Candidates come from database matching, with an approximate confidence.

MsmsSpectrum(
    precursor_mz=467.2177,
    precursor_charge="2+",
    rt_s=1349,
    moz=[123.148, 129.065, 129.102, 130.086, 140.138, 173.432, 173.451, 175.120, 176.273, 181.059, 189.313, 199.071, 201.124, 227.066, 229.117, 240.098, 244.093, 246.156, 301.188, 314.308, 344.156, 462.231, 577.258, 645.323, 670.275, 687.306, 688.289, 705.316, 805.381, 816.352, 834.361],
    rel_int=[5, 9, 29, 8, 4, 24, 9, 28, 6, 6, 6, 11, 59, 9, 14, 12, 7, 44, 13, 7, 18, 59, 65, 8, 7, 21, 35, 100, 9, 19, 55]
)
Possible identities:
  VEQDSEAR: 0.99
Modified residues: none
Formula: C36H60N12O17
Calculated monoisotopic mass: 932.4199 Da
Mass error: +1.0 ppm
Intensity explained: 70%
Cleavages seen: 6 of 7
Protein match: Serine beta-lactamase-like protein LACTB, mitochondrial (Lactb, Q9EP89)
Position in protein: 271-278
Precursor neutral mass: 932.421 Da
Ion assignments:
175.120,y1
201.124,a2
229.117,b2
244.093,internal-QD
246.156,y2
344.156,y6-18^2+
462.231,y4
577.258,y5
670.275,b6-18
687.306,y6-18
705.316,y6
816.352,y7-18
834.361,y7

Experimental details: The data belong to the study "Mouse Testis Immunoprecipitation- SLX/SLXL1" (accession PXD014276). Taxonomy: Mus musculus. Digestion protease: trypsin. Precursor fragmentation: HCD.